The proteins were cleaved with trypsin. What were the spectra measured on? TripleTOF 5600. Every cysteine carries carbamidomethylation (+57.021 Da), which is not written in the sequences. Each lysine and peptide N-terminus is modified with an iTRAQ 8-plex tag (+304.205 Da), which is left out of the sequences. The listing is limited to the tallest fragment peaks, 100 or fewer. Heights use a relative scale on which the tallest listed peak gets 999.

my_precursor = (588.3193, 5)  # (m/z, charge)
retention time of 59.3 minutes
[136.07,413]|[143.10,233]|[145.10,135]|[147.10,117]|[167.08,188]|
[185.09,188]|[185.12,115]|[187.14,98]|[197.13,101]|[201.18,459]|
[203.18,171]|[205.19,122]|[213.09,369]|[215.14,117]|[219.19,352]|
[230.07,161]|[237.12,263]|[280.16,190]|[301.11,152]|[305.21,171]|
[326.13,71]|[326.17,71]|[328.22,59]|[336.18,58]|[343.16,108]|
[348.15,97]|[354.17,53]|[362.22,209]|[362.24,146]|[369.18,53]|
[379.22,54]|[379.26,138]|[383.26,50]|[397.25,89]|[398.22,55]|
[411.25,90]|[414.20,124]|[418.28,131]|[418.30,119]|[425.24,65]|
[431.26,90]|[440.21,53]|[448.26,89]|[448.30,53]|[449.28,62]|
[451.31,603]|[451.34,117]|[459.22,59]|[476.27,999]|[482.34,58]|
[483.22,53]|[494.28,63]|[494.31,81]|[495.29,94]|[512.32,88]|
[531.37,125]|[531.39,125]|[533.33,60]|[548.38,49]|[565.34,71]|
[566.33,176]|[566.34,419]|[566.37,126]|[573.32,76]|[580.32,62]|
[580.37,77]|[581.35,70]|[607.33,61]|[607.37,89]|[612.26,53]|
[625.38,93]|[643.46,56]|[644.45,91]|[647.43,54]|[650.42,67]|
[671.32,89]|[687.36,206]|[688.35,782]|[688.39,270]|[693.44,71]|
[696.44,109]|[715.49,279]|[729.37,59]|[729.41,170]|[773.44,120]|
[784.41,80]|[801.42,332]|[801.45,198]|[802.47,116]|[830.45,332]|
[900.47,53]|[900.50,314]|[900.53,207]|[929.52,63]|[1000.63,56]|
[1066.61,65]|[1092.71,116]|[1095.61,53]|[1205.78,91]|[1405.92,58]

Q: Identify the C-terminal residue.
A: K = lysine.

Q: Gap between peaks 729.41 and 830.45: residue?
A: The interval measures 101.04 and matches threonine (T), residue mass 101.05.

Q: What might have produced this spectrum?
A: GNPDLVPSLLTLALNDAVTYDK (very strong)

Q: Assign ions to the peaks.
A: 136.07 immonium Y | 301.11 int(NDA) | 326.17 int(PDL) | 328.22 int(LLT) | 343.16 int(LND) | 362.24 b1+ | 397.25 int(LVPS) | 411.25 int(PSLL) | 414.20 int(ALND) | 425.24 int(PDLV) | 440.21 int(NPDL) | 448.30 a2+ | 451.31 y1+ | 476.27 b2+ | 566.34 y2+ | 573.32 b3+ | 625.38 int(PSLLTL) | 671.32 b4-NH3+ | 688.35 b4+ | 729.41 y3+ | 773.44 a5+ | 784.41 b5-NH3+ | 801.45 b5+ | 830.45 y4+ | 900.50 b6+ | 929.52 y5+ | 1066.61 b8-H2O+